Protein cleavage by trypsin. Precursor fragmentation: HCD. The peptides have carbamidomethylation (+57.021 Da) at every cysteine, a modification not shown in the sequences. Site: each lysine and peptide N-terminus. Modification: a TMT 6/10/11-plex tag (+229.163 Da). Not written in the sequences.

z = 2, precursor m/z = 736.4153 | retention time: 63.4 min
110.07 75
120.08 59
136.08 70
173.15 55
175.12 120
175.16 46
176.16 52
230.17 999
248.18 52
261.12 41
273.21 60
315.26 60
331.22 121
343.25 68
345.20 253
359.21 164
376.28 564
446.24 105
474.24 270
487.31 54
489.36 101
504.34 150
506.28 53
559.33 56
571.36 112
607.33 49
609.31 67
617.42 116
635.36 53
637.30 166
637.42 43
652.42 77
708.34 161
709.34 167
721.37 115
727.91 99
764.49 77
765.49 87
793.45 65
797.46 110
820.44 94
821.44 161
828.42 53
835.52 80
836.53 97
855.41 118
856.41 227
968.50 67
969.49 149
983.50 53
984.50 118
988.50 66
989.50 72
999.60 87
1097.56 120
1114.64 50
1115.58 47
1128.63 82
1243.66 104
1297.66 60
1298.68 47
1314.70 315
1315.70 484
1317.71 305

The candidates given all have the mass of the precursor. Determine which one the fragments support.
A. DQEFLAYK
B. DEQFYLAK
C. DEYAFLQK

C = DEYAFLQK. For the b and y ions, the match counts are 2 for A, 3 for B and 11 for C.

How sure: very high
Assigned peaks:
- 376.28: y1
- 504.34: y2
- 617.42: y3
- 764.49: y4
- 835.52: y5
- 345.20: b1
- 474.24: b2
- 637.30: b3
- 708.34: b4
- 855.41: b5
- 968.50: b6
- 487.31: y2-NH3
- 446.24: a2
- 609.31: a3
- 120.08: Imm-F
- 136.08: Imm-Y
- 230.17: cleaved tag
Likely also present: EFTNVYIK [z=2] - y2 489.36, b2 506.28, b3 607.33, y3 652.42, b4 721.37, b5 820.44, b6 983.50